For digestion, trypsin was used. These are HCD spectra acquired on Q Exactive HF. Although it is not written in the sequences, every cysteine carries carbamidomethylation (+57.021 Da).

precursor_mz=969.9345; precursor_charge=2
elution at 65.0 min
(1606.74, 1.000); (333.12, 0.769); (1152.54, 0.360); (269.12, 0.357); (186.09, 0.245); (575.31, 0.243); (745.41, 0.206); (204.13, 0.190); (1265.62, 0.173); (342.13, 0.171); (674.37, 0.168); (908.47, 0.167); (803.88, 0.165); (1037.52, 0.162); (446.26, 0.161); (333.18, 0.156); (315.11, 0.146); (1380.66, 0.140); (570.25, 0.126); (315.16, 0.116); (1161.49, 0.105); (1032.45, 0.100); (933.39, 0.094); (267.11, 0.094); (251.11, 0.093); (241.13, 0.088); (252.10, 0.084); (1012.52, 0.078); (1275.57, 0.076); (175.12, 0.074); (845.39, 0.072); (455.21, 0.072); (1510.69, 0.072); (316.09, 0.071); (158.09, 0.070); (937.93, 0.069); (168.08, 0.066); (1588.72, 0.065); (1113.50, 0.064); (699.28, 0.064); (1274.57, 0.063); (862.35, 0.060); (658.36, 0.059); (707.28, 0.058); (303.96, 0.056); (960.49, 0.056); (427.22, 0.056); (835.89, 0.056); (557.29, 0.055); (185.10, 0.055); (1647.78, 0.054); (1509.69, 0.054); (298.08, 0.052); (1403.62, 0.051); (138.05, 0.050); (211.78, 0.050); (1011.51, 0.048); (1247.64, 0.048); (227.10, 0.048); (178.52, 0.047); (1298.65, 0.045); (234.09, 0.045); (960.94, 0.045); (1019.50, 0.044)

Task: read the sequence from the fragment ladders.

Since the precursor at m/z 969.9345 has charge 2+, its neutral mass is 1937.854 Da.

The y ions, taken from the C-terminus, build up from water plus a proton (19.018):
y2 204.13: +185.11 = possibly G + K (order not shown)
y3 333.18: +129.05 = E
y4 446.26: +113.08 = L/I
y5 575.31: +129.05 = E
y6 674.37: +99.06 = V
y7 745.41: +71.04 = A
y8 908.47: +163.06 = Y
y9 1037.52: +129.05 = E
y10 1152.54: +115.02 = D
y11 1265.62: +113.08 = L/I
y12 1380.66: +115.04 = D
y13 1509.69: +129.03 = E
y14 1606.74: +97.05 = P
Between the last y ion and the whole peptide (MH+): 332.12 = unidentified residues

b ions in order from the N-terminus, measured from a proton (1.007):
b2 186.09: +185.08 = possibly A + N, or G + Q (order not shown)
b3 333.12: +147.03 = M(+15.99)

Reading, N- to C-terminus: {185.08}M[+15.9949]PEDLDEYAVELE{185.11} (unresolved stretches are given as masses). I and L are not distinguished.

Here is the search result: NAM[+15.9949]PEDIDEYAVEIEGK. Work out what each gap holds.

NA weighs 185.080, for the gap of 185.08.
GK weighs 185.116, for the gap of 185.11.
Total: 1937.856 Da calculated, 1937.854 Da from the precursor.

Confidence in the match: almost certain
Peak assignments:
y2+	204.13
y3+	333.18
y4+	446.26
y5+	575.31
y6+	674.37
y7+	745.41
y8+	908.47
y9+	1037.52
y10+	1152.54
y11+	1265.62
y12+	1380.66
y13+	1509.69
y14+	1606.74
y14++	803.88
b2+	186.09
b3+	333.12
y3-H2O+	315.16
y5-H2O+	557.29
y9-H2O+	1019.50
y14-H2O+	1588.72
b2-H2O+	168.08
b3-CH4SO+	269.12
b3-H2O+	315.11
b3-NH3+	316.09
a2+	158.09
prec-CH4SO++	937.93
internal PE	227.10
internal PED	342.13
internal PEDI	455.21
internal PEDIDE	699.28
y13+ isotope	1510.69